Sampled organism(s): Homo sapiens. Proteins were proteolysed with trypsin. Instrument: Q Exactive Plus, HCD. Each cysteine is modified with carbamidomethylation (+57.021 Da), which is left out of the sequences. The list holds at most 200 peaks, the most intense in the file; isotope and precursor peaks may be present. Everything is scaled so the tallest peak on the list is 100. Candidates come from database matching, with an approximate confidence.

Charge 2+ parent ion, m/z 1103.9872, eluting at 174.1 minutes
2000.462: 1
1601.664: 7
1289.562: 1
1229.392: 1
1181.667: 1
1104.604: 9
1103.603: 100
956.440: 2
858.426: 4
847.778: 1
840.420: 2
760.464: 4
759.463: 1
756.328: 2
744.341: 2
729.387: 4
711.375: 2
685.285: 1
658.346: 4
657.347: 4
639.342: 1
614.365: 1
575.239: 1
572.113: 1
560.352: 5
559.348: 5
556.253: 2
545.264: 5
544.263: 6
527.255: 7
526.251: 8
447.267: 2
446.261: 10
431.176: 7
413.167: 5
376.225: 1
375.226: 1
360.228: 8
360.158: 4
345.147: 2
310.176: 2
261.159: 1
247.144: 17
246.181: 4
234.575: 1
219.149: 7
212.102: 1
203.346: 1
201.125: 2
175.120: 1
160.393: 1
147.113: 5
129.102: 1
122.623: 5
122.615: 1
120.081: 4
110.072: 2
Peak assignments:
147.113: y1
310.176: y2
685.285: y5
756.328: y6
956.440: y8
247.144: b2
360.228: b3
129.102: y1-H2O
219.149: a2
360.158: internal LMD
120.081: imm(F)
Top hit: VFLMDPNTSDMSLAEMDYK (confidence 99%)
Modified residues: none | Bonds covered: 7 of 18 | Source protein: Extracellular matrix organizing protein FRAS1 (FRAS1, Q86XX4) | Protein positions: 3670-3688 | Organism: Homo sapiens | Order not fixed by the main ion series: V1-F2, M4-M11, S12-L13, E15-D17